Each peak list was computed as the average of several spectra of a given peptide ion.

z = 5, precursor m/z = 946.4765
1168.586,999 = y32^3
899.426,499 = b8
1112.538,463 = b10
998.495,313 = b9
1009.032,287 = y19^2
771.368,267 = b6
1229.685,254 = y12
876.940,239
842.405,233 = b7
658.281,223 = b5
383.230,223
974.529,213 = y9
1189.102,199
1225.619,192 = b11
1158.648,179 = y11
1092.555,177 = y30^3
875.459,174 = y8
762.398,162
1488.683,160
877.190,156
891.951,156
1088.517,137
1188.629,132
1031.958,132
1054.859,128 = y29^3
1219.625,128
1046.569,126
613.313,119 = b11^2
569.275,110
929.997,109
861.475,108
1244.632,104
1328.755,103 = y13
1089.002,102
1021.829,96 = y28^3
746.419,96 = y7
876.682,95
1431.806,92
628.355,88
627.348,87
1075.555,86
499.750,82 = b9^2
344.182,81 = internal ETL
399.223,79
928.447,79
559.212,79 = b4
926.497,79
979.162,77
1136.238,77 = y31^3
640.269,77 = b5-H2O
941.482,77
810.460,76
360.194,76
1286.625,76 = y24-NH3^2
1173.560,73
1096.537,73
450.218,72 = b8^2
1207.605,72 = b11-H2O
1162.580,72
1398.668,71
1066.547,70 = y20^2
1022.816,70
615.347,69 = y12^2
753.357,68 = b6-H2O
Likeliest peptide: EHYEVIAGVNIPMLVETLMARDDDPSFDELVALAVETGREGVK, secure
Modified residues: none
Elemental formula: C207H331N53O69S2
Bonds covered: 20 of 42
Stretches of unproven order: E1-E4, E16-D23, P25-L30, L33-A34, T37-K43

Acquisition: Material from Escherichia coli was analysed. The spectra were recorded with HCD fragmentation.